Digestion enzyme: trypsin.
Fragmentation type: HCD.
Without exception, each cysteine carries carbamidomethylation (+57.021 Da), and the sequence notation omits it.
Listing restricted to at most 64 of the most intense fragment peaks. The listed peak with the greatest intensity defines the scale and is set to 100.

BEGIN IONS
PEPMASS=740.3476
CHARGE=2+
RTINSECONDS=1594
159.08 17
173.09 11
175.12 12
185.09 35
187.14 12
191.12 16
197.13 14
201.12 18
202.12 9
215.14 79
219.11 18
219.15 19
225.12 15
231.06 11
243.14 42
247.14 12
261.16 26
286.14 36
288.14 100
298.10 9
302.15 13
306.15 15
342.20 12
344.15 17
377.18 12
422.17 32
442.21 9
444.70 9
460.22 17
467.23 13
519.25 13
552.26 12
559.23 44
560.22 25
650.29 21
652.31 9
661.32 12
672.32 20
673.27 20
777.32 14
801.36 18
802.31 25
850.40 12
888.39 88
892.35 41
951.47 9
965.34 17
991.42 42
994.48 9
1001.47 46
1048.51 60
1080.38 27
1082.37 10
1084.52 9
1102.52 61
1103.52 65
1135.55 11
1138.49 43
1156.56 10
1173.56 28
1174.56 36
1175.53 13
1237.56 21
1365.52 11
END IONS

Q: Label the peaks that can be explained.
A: a(2) 215.14 | b(2)-H2O 225.12 | b(2) 243.14 | y(2) 261.16 | b(3) 342.20 | int. VDE 344.15 | y(4) 519.25 | y(6) 777.32 | y(7) 892.35 | y(8) 991.42 | y(9) 1138.49 | y(10) 1237.56

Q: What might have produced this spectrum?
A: EIVFVDEEEENK
Estimated confidence: 99%